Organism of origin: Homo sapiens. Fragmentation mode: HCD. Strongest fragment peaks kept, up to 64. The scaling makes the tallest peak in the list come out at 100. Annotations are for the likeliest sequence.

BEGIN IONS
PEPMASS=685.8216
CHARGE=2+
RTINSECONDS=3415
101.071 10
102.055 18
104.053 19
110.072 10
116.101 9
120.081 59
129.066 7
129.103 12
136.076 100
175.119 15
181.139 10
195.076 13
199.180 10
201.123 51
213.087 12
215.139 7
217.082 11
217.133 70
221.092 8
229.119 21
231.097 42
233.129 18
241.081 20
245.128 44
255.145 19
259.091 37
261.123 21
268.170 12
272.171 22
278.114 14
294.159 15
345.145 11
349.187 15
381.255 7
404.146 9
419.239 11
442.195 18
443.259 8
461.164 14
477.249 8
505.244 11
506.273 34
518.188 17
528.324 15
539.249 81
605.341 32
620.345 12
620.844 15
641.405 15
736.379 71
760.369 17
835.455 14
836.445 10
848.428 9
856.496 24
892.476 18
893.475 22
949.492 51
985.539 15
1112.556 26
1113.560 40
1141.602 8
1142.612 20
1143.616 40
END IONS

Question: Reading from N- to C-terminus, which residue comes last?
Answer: R (arginine).

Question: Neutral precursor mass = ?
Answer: It is 1369.629 Da, since (m/z − 1.00728) × 2 gives that value.

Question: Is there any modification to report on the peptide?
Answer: Negative.

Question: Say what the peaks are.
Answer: {"175.119": "y1+ +R", "272.171": "y2+ +P", "419.239": "y3+ +F", "506.273": "y4+ +S", "605.341": "y5+ +V", "736.379": "y6+ +M", "835.455": "y7+ +V", "892.476": "y8+ +G", "949.492": "y9+ +G", "1112.556": "y10+ +Y", "259.091": "b2+ +EE", "255.145": "y2-NH3+", "241.081": "b2-H2O+", "404.146": "b3-H2O+", "461.164": "b4-H2O+", "518.188": "b5-H2O+", "102.055": "a1+", "231.097": "a2+", "217.133": "FP-CO internal", "221.092": "YG internal", "245.128": "FP internal", "278.114": "YGG internal", "104.053": "immonium M", "120.081": "immonium F", "136.076": "immonium Y"}

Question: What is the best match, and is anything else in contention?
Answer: EEYGGVMVSFPR - 99%

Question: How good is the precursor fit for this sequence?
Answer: m/z (calc) = 685.8241; error = -3.6 ppm.

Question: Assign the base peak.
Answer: The m/z 136.076 peak is immonium Y, meaning the immonium ion of tyrosine.

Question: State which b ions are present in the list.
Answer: b2.